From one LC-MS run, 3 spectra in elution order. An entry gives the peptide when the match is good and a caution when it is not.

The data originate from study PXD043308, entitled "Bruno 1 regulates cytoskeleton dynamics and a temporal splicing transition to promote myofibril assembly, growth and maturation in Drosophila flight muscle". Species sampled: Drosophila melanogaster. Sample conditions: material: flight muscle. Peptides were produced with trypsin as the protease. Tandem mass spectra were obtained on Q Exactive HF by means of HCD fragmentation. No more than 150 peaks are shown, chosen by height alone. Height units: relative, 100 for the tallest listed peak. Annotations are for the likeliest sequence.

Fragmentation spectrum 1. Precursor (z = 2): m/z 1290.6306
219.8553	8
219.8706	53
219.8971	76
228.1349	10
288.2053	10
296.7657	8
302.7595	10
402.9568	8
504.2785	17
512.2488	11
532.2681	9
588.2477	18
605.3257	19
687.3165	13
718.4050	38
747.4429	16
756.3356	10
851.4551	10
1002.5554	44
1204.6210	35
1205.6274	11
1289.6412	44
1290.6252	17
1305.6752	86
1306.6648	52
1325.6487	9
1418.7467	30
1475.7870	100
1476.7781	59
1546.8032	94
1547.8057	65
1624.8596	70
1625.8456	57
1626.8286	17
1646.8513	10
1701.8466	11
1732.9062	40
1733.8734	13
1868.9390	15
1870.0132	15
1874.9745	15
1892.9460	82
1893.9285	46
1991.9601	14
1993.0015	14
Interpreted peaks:
| m/z | ion |
|---|---|
| 288.2053 | y2 |
| 504.2785 | y4 |
| 605.3257 | y5 |
| 718.4050 | y6 |
| 1002.5554 | y9 |
| 1204.6210 | y11 |
| 1305.6752 | y12 |
| 1418.7467 | y13 |
| 1475.7870 | y14 |
| 1546.8032 | y15 |
| 1732.9062 | y17 |
| 1892.9460 | y18 |
| 228.1349 | b2 |
| 588.2477 | b5 |
| 687.3165 | b6 |
| 1205.6274 | y11 iso1 |
| 1476.7781 | y14 iso1 |
| 1547.8057 | y15 iso1 |
Best hit: LNDNMVC(cam)SVAGITSDANVLTSELR at M+1 - 99%
Bond coverage: 14 of 23
Species: Drosophila melanogaster
Measured neutral mass: 2579.247 Da (M+1 peak)

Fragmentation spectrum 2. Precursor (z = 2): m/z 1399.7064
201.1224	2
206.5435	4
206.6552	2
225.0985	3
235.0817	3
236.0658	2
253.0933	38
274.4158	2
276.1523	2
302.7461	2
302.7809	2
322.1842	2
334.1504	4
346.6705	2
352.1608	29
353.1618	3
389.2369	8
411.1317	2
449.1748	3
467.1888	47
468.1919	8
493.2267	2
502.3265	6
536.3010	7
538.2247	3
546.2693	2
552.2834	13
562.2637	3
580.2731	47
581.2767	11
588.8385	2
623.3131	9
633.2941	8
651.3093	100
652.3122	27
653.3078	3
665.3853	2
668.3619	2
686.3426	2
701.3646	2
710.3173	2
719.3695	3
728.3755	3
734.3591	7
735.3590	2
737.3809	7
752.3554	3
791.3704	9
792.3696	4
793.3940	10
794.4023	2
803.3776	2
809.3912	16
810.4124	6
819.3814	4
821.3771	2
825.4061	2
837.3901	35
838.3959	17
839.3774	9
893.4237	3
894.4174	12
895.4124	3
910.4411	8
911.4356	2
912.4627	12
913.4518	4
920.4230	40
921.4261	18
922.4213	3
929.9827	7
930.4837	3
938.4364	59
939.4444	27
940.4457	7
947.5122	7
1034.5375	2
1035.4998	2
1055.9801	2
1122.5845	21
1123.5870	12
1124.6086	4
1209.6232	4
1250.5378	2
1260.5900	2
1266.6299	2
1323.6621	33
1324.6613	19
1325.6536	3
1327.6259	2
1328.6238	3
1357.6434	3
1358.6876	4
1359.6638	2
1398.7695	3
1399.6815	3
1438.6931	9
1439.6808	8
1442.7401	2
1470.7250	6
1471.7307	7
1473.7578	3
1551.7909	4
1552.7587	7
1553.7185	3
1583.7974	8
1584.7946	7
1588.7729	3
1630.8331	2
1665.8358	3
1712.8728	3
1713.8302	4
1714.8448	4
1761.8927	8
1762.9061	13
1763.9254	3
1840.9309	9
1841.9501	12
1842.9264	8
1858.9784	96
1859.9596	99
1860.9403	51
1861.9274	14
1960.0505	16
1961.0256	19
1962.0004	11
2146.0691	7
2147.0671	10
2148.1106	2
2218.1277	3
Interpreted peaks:
| m/z | ion |
|---|---|
| 276.1523 | y2 |
| 389.2369 | y3 |
| 502.3265 | y4 |
| 665.3853 | y5 |
| 825.4061 | y6 |
| 912.4627 | y7 |
| 1122.5845 | y9 |
| 1209.6232 | y10 |
| 1266.6299 | y11 |
| 1323.6621 | y12 |
| 1438.6931 | y13 |
| 1551.7909 | y14 |
| 1761.8927 | y16 |
| 1858.9784 | y17 |
| 929.9827 | y17++ |
| 2146.0691 | y19 |
| 253.0933 | b2 |
| 352.1608 | b3 |
| 467.1888 | b4 |
| 580.2731 | b5 |
| 651.3093 | b6 |
| 837.3901 | b7 |
| 938.4364 | b8 |
| 1035.4998 | b9 |
| 1358.6876 | b12 |
| 1473.7578 | b13 |
| 737.3809 | b13++ |
| 1840.9309 | y17-H2O |
| 1841.9501 | y17-NH3 |
| 235.0817 | b2-H2O |
| 334.1504 | b3-H2O |
| 449.1748 | b4-H2O |
| 562.2637 | b5-H2O |
| 633.2941 | b6-H2O |
| 819.3814 | b7-H2O |
| 920.4230 | b8-H2O |
| 728.3755 | b13-H2O++ |
| 225.0985 | a2 |
| 623.3131 | a6 |
| 809.3912 | a7 |
| 910.4411 | a8 |
| 201.1224 | internal IS |
| 411.1317 | internal SC(cam)Y |
| 734.3591 | internal PISC(cam)YI |
| 353.1618 | b3 iso1 |
| 468.1919 | b4 iso1 |
| 581.2767 | b5 iso1 |
| 652.3122 | b6 iso1 |
| 735.3590 | internal PISC(cam)YI iso1 |
| 838.3959 | b7 iso1 |
| 921.4261 | b8-H2O iso1 |
| 922.4213 | b8-H2O iso2 |
| 930.4837 | y17++ iso1 |
| 939.4444 | b8 iso1 |
| 940.4457 | b8 iso2 |
| 1123.5870 | y9 iso1 |
| 1324.6613 | y12 iso1 |
| 1325.6536 | y12 iso2 |
| 1762.9061 | y16 iso1 |
| 2147.0671 | y19 iso1 |
Best hit: DHVDLAWTPPLIDGGSPISC(cam)YIIEK at M+2 - 99%
Bond coverage: 20 of 24
Species: Drosophila melanogaster
Measured neutral mass: 2797.398 Da (M+2 peak)

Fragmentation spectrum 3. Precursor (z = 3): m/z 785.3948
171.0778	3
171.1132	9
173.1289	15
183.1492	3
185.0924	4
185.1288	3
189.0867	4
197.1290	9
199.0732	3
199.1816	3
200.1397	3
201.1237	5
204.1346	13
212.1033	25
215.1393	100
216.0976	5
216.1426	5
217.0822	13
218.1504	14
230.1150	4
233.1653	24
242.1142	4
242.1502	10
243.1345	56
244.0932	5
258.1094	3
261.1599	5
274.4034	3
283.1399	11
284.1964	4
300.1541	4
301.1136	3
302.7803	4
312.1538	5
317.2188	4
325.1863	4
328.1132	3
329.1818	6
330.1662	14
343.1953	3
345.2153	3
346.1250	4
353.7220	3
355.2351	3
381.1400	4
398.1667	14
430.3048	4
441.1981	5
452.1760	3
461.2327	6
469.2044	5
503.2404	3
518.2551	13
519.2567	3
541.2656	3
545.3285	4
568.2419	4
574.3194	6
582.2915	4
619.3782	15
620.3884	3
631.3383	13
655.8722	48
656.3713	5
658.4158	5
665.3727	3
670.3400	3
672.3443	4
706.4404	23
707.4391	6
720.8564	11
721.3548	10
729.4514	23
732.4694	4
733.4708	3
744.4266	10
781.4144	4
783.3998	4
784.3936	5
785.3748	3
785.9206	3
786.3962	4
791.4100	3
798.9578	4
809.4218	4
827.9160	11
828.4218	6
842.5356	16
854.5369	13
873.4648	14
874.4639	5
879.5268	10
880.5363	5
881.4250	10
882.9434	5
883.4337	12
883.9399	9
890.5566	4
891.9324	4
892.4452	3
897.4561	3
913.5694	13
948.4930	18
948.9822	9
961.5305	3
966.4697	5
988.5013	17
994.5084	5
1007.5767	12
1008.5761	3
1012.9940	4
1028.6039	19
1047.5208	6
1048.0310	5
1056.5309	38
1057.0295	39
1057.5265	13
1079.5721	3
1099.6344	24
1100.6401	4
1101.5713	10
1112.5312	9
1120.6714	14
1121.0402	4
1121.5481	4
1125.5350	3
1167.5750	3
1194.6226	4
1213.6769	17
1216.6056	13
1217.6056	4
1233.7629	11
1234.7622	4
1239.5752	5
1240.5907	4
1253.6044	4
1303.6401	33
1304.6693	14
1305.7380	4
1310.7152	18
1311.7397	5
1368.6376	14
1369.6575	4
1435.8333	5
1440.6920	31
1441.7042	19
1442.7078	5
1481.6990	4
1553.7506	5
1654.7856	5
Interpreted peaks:
| m/z | ion |
|---|---|
| 218.1504 | y2 |
| 518.2551 | y4 |
| 631.3383 | y5 |
| 744.4266 | y6 |
| 873.4648 | y7 |
| 988.5013 | y8 |
| 1101.5713 | y9 |
| 1216.6056 | y10 |
| 1303.6401 | y11 |
| 1440.6920 | y12 |
| 720.8564 | y12++ |
| 1553.7506 | y13 |
| 827.9160 | y14++ |
| 891.9324 | y15++ |
| 948.4930 | y16++ |
| 1012.9940 | y17++ |
| 1056.5309 | y18++ |
| 1121.0402 | y19++ |
| 243.1345 | b2 |
| 330.1662 | b3 |
| 1253.6044 | b11 |
| 1481.6990 | b13 |
| 200.1397 | y2-H2O |
| 201.1237 | y2-NH3 |
| 882.9434 | y15-H2O++ |
| 883.4337 | y15-NH3++ |
| 1047.5208 | y18-H2O++ |
| 1112.5312 | y19-NH3++ |
| 312.1538 | b3-H2O |
| 441.1981 | b4-H2O |
| 783.3998 | b7-H2O |
| 897.4561 | b8-NH3 |
| 215.1393 | a2 |
| 189.0867 | internal ES-CO |
| 199.0732 | internal ES-H2O |
| 212.1033 | internal QT-H2O |
| 217.0822 | internal ES |
| 230.1150 | internal QT |
| 242.1502 | internal LQ |
| 258.1094 | internal E(cam)A |
| 301.1136 | internal NE(cam) |
| 325.1863 | internal LQT-H2O |
| 328.1132 | internal ESE-H2O |
| 343.1953 | internal LQT |
| 346.1250 | internal ESE |
| 216.1426 | a2 iso1 |
| 519.2567 | y4 iso1 |
| 721.3548 | y12++ iso1 |
| 828.4218 | y14++ iso1 |
| 874.4639 | y7 iso1 |
| 883.9399 | y15-NH3++ iso1 |
| 1048.0310 | y18-H2O++ iso1 |
| 1057.0295 | y18++ iso1 |
| 1057.5265 | y18++ iso2 |
| 1121.5481 | y19++ iso1 |
| 1217.6056 | y10 iso1 |
| 1441.7042 | y12 iso1 |
| 1442.7078 | y12 iso2 |
Best hit: LESELQTLHSDLDELLNE(cam)AK - 45%; LESELQTLHSDLDELLNEAK(cam) - 10%
Localization is not certain.
Measured neutral mass: 2353.163 Da